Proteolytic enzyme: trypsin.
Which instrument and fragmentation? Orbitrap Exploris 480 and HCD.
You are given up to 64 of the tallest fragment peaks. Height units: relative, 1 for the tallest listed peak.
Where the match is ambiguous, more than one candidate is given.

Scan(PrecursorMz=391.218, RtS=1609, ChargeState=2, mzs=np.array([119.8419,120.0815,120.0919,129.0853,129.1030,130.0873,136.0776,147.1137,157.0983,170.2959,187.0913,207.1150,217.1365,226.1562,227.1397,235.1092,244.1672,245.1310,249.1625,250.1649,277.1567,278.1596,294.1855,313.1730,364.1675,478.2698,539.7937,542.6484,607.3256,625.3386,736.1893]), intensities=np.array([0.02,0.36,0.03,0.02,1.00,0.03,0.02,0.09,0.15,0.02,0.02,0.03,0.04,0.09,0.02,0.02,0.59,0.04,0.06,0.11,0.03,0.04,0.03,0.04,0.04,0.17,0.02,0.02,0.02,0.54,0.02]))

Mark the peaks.
y1 +K (147.11), y2 +P (244.17), y4 +SF (478.27), y5 +F (625.34), y5++ (313.17), b2 +GV (157.10), y1-NH3 (130.09), y2-H2O (226.16), y2-NH3 (227.14), y5-H2O (607.33), a2 (129.10), internal-FS-CO (207.12), internal-FP-CO (217.14), internal-FS (235.11), internal-FP (245.13), Imm-F (120.08)

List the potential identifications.
1. GVFSFPK [95%]